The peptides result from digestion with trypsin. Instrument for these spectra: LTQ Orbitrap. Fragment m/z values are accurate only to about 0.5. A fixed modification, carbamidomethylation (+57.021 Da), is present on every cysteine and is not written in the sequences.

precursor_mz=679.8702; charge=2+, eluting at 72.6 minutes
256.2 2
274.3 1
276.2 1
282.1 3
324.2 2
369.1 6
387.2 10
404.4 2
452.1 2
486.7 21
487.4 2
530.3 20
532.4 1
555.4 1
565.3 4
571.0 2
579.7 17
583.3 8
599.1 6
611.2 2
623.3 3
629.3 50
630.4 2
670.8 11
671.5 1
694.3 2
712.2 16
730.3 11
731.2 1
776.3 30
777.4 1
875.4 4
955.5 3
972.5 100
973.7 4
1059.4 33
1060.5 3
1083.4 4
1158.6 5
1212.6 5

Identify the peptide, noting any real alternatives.
ISVSPVFPQQEK, probability 0.99

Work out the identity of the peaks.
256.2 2 unassigned
274.3 1 unassigned
276.2 1 y2
282.1 3 b3-H2O
324.2 2 unassigned
369.1 6 b4-H2O
387.2 10 b4
404.4 2 unassigned
452.1 2 unassigned
486.7 21 y8^2
487.4 2 unassigned
530.3 20 y9^2
532.4 1 unassigned
555.4 1 unassigned
565.3 4 b6-H2O
571.0 2 unassigned
579.7 17 y10^2
583.3 8 b6
599.1 6 unassigned
611.2 2 y5-H2O
623.3 3 y11^2
629.3 50 y5
630.4 2 y5 iso1
670.8 11 precursor-H2O^2
671.5 1 unassigned
694.3 2 unassigned
712.2 16 b7-H2O
730.3 11 b7
731.2 1 b7 iso1
776.3 30 y6
777.4 1 y6 iso1
875.4 4 y7
955.5 3 unassigned
972.5 100 y8
973.7 4 y8 iso1
1059.4 33 y9
1060.5 3 y9 iso1
1083.4 4 b10
1158.6 5 y10
1212.6 5 b11

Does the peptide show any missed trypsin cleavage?
No missed cleavages.

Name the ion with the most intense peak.
m/z 972.5 represents y8, namely the last 8 residues (PVFPQQEK), charge 1+.

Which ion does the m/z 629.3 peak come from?
The peak at m/z 629.3 is assigned to y5, which represents the last 5 residues (PQQEK), charge 1+.

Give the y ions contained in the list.
y2, y5, y6, y7, y8, y9, y10 and y11.